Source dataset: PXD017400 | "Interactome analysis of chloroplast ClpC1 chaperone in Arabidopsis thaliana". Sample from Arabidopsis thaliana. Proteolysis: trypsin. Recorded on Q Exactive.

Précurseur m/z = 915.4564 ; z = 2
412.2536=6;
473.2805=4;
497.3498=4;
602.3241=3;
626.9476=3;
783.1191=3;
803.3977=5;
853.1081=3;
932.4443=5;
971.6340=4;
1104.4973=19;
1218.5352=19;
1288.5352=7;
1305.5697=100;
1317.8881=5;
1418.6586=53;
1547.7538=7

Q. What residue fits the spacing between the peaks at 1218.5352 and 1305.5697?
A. The gap is 87.0345, which matches serine (S), residue mass 87.0320.

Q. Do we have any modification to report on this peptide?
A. No, none.

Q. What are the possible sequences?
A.
1) GLLQISNGDESNENIAR [high]

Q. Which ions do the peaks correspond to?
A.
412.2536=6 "b4+";
473.2805=4 "y4+";
497.3498=4 "?";
602.3241=3 "y5+";
626.9476=3 "?";
783.1191=3 "?";
803.3977=5 "y7+";
853.1081=3 "?";
932.4443=5 "y8+";
971.6340=4 "?";
1104.4973=19 "y10+";
1218.5352=19 "y11+";
1288.5352=7 "y12-NH3+";
1305.5697=100 "y12+";
1317.8881=5 "?";
1418.6586=53 "y13+";
1547.7538=7 "?"